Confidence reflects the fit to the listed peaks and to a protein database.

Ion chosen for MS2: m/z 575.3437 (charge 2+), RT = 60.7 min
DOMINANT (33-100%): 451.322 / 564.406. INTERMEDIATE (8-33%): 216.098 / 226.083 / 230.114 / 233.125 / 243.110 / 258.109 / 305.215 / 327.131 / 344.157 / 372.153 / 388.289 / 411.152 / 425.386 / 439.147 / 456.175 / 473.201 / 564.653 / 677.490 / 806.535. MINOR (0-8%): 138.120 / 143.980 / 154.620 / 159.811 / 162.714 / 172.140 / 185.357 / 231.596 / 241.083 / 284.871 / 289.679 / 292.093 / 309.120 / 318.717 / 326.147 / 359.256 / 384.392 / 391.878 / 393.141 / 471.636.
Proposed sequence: TNQEILK(tmtpro)
Confidence: 0.50
Alternatives: TNQELLK(tmtpro) [0.50]
The I/L forms fit the peaks equally well.
Marked peaks (best match): y2+ = 564.406 | y1+ = 451.322 | y3+ = 677.490 | b2+ = 216.098 | b3-NH3+ = 327.131 | b4+ = 473.201 | int(QE) = 258.109 | tag ion = 305.215 | b3+ = 344.157 | int(NQ) = 243.110 | b4-NH3+ = 456.175 | int(QE-CO) = 230.114 | y4+ = 806.535 | int(NQE) = 372.153 | b3-H2O+ = 326.147

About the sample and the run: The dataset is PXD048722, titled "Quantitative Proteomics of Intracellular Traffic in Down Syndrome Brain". This one is from Mus musculus. Cortex synaptic (Triton-insoluble) fraction; urea/thiourea extraction, barocycler trypsin digestion, TMTpro 16plex labelling, high-pH reversed-phase fractionation with concatenation; nanoLC C18 on Orbitrap Eclipse with FAIMS (CV -45/-60/-75), HCD MS2. Protease for the digest: trypsin.